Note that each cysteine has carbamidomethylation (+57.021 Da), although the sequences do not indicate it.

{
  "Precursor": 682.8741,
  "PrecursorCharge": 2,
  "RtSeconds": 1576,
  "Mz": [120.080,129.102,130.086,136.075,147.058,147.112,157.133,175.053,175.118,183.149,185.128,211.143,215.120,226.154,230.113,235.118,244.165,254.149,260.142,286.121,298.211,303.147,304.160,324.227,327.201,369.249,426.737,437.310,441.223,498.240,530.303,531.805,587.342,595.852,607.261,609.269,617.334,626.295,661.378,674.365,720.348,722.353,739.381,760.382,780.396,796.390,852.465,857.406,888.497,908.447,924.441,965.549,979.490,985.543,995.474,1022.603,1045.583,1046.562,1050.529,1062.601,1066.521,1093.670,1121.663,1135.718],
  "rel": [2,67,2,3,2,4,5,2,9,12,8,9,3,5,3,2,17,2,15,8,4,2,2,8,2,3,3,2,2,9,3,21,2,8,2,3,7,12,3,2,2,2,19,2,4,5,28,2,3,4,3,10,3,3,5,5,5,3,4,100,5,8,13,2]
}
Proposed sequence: [Carbamyl]-MKPILLQGHER
Reliability: 0.99
Modified residues: carbamylation on the N-terminus
Molecular formula: C59H101N19O16S
Calculated mass: 1363.7394 Da
Error: -4.2 ppm
Intensity explained: 55%
Source protein: Eukaryotic translation initiation factor 3 subunit I (EIF3I, Q13347)
Precursor neutral mass: 1363.734 Da
Stretches of unproven order: none
Matched peaks: y9+ = 1062.601; y7+ = 852.465; y9++ = 531.805; y6+ = 739.381; y5+ = 626.295; internal-PI-CO = 183.149; y8+ = 965.549; internal-PI = 211.143; y1+ = 175.118; y4+ = 498.240; internal-PIL = 324.227; y10++ = 595.852; b2-NH3+ = 286.121; y9-NH3+ = 1045.583; internal-KP = 226.154; y5-NH3+ = 609.269; y7++ = 426.737; y2+ = 304.160; y3+ = 441.223; b2+ = 303.147; y10-NH3++ = 587.342; prec-NH3++ = 674.365; a1+ = 147.058; b1+ = 175.053; y6-NH3+ = 722.353; internal-PILL = 437.310

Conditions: Source organism: Homo sapiens. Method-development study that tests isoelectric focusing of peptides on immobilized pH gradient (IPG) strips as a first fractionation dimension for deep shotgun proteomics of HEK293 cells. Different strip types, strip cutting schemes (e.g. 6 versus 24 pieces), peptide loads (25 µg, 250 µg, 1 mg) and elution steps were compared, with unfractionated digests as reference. Conditions of this sample: run type: fraction series; strain: HEK293; material: cells; dose: 1 mg peptide; fraction: 06. The proteins had been digested by trypsin. Fragmented by HCD.